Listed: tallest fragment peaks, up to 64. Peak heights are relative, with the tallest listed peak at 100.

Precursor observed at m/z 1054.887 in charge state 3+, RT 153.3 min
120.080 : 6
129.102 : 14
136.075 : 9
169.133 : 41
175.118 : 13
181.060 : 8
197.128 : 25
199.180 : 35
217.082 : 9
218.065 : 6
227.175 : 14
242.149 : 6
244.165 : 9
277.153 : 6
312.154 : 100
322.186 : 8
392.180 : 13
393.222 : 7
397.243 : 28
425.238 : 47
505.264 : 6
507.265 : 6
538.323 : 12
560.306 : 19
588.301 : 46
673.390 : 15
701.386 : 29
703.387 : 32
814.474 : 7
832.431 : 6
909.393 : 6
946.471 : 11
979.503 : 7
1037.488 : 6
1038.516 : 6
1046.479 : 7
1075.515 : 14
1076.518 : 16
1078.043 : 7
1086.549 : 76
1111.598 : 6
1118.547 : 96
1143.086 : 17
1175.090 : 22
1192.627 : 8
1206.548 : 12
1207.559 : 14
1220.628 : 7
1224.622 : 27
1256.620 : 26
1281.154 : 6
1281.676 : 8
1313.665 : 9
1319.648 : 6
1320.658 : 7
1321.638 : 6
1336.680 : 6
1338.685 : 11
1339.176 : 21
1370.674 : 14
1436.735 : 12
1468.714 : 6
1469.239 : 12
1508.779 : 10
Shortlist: {"IIPVDIYLPGC[Carbamidomethyl]APRPETLQYALM[Oxidation]M[Oxidation]LQK": "fairly high, 90%"}
Chemical formula: C143H232N34O40S3 | Calculated mass: 3161.6327 Da | Bonds covered: 7 of 26 | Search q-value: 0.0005 | Neutral mass: 3161.639 Da
Fragment ions: y19^2+ = 1118.547, y20^2+ = 1175.090, y21^2+ = 1256.620, y23^2+ = 1370.674, b2 = 227.175, b5 = 538.323, b7 = 814.474, b26^2+ = 1508.779, y1-18 = 129.102, y12-64 = 1436.735, y19-64^2+ = 1086.549, y20-64^2+ = 1143.086, y21-64^2+ = 1224.622, y23-64^2+ = 1338.685, a2 = 199.180, PVD internal = 312.154, DIY internal = 392.180, IPVD internal = 425.238, DIYL internal = 505.264, PVDIY internal = 588.301, PVDIYL internal = 701.386, imm(Y) = 136.075, y23-64^2+ isotope = 1339.176

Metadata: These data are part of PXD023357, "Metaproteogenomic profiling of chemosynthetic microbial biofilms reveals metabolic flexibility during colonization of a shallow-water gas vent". Sample details: organism: microbial mat metagenome (Epsilon- and Gammaproteobacteria); material: filamentous microbial biofilm; setting: shallow-water marine gas vent, about 3 m depth; extract: total protein, Laemmli buffer and urea, in-gel trypsin digest; method: label-free nanoLC-MS/MS, C18, Q Exactive HF, data-dependent acquisition. The digesting enzyme was trypsin.